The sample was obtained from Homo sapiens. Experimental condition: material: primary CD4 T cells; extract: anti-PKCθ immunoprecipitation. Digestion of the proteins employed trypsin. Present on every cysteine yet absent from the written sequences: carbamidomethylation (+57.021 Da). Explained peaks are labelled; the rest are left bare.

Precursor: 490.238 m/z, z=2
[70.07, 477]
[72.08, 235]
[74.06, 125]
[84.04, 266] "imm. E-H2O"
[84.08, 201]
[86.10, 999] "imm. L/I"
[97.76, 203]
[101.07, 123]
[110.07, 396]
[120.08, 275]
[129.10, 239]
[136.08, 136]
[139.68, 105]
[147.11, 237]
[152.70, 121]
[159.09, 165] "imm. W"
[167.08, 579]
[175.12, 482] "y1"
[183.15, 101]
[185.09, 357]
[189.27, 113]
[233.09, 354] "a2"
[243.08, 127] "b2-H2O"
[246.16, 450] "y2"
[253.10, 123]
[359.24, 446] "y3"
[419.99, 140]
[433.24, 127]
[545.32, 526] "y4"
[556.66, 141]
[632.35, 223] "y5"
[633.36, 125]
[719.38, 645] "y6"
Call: EMSSWIAR
Probability: 0.99
Other contenders: none
PTMs: none
Cleavages seen: 6 of 7
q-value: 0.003
Protein: PH and SEC7 domain-containing protein 4 (PSD4, Q8NDX1)
Organism: Homo sapiens
Order not shown by the fragments: E1-M2